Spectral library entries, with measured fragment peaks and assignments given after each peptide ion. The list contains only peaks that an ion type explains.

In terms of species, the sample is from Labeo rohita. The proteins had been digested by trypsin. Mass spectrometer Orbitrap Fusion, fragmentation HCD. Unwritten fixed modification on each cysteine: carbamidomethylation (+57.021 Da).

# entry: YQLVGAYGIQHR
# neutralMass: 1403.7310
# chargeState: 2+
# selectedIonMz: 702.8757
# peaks
(136.074 65)[immonium Y] (175.117 36)[y1] (292.127 100)[b2] (405.208 25)[b3] (610.335 19)[y5] (693.869 15)[parent-H2O 2+] (773.396 21)[y6] (901.456 85)[y8]
(1000.518 59)[y9] (1113.608 49)[y10]
Probability: 99%

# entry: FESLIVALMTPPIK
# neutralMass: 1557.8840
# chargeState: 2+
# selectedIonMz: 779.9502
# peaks
(120.080 27)[immonium F] (147.112 7)[y1] (249.121 23)[a2] (277.117 26)[b2] (314.203 6)[int(SLI)] (346.136 26)[b3-H2O] (357.247 10)[y3] (364.147 29)[b3]
(454.299 100)[y4] (459.220 19)[b4-H2O] (477.231 12)[b4] (555.347 14)[y5] (686.379 9)[y6] (799.467 21)[y7] (870.504 41)[y8] (969.569 52)[y9]
(1082.651 24)[y10] (1282.773 9)[y12] (1283.768 12)[y12 isotope]
Probability: 99%